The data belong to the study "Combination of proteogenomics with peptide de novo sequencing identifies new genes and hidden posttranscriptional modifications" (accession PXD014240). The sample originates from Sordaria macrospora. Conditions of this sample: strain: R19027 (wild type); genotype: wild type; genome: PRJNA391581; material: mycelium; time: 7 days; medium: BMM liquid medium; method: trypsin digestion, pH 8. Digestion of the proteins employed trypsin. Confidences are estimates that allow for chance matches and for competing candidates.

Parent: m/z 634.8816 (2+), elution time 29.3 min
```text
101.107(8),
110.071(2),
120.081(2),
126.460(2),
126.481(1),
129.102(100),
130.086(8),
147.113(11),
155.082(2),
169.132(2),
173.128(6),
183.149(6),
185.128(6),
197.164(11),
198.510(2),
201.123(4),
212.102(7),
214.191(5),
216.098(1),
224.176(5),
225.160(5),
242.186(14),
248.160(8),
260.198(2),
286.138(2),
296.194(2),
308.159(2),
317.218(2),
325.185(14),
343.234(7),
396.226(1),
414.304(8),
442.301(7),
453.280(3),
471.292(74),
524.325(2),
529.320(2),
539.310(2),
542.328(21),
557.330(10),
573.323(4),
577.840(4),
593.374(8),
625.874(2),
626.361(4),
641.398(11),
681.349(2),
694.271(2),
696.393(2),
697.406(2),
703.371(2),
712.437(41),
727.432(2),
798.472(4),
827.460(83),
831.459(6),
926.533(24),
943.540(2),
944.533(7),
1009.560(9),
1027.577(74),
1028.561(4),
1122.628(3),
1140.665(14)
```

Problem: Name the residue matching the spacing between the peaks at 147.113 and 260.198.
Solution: A gap of 113.085 fits leucine or isoleucine (L/I), residue mass 113.084.

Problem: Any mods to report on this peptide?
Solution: Yes, the peptide bears deamidation on N5.

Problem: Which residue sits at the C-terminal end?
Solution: K = lysine.

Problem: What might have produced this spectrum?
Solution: KITVN[+0.9840]AVAPGGIK [very high]

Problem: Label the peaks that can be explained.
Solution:
129.10: y1-H2O
827.46: y9
471.29: y5
1027.58: y11
712.44: y8
926.53: y10
542.33: y6
325.19: int. VAPG
1140.67: y12
242.19: b2
147.11: y1
641.40: y7
557.33: b5
1009.56: b11
130.09: y1-NH3
101.11: a1
414.30: a4
212.10: int. PGG
442.30: b4
343.23: b3
173.13: int. TV-CO
225.16: b2-NH3
214.19: a2
224.18: b2-H2O
201.12: int. TV
798.47: b8
626.36: prec-NH3++
625.87: prec-H2O++
727.43: b7
317.22: y3
155.08: int. PG
286.14: int. VN[+0.9840]A
260.20: y2

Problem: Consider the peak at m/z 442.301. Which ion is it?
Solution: The ion at m/z 442.301 is b4, corresponding to the first 4 residues (KITV), charge 1+.

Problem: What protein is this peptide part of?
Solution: Putative trihydroxynaphthalene reductase (tih, A7DWM6), residues 200 to 212 (other genes whose proteins hold it: 1).

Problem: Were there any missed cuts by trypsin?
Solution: Cleavage was missed after K1, for a total of 1.